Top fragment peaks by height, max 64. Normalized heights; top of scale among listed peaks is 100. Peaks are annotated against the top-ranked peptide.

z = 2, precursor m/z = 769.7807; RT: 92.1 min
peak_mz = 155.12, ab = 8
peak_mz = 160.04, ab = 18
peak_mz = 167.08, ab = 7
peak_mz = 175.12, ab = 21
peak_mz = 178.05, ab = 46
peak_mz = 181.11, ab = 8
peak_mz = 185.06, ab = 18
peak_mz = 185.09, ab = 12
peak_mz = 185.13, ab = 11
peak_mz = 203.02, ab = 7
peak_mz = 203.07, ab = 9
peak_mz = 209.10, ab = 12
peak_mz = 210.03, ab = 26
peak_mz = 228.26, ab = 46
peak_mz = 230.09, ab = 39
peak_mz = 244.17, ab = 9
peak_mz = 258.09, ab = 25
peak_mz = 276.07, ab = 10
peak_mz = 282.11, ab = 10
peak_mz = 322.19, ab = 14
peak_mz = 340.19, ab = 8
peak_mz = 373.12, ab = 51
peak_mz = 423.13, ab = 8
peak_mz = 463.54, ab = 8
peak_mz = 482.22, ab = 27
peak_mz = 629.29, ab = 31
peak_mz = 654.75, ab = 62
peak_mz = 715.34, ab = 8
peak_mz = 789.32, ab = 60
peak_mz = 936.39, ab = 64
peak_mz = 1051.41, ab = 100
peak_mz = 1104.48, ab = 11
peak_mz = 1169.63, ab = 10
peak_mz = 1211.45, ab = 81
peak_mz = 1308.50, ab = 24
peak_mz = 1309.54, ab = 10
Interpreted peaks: 175.12 -> y1, 203.07 -> a2, 230.09 -> PC(cam)-CO internal, 258.09 -> PC(cam) internal, 276.07 -> C(cam)D internal, 322.19 -> y2, 373.12 -> DPC(cam) internal, 423.13 -> C(cam)DF internal, 482.22 -> y3, 629.29 -> y4, 654.75 -> y9++, 789.32 -> y5, 936.39 -> y6, 1051.41 -> y7, 1211.45 -> y8, 1308.50 -> y9
Best hit: DDPC(cam)DFC(cam)FC(cam)FR
Certainty: 99%
Runners-up: none found
Calculated mass: 1537.5425 Da
Error: +2.9 ppm
Backbone bonds with an ion: 9 of 10
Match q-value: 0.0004
Observed mass: 1537.547 Da
Stretches of unproven order: none

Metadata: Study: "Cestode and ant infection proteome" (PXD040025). The biological material was derived from Temnothorax nylanderi. The protease here was trypsin. The measurements used Q Exactive HF as the mass spectrometer and HCD for fragmentation.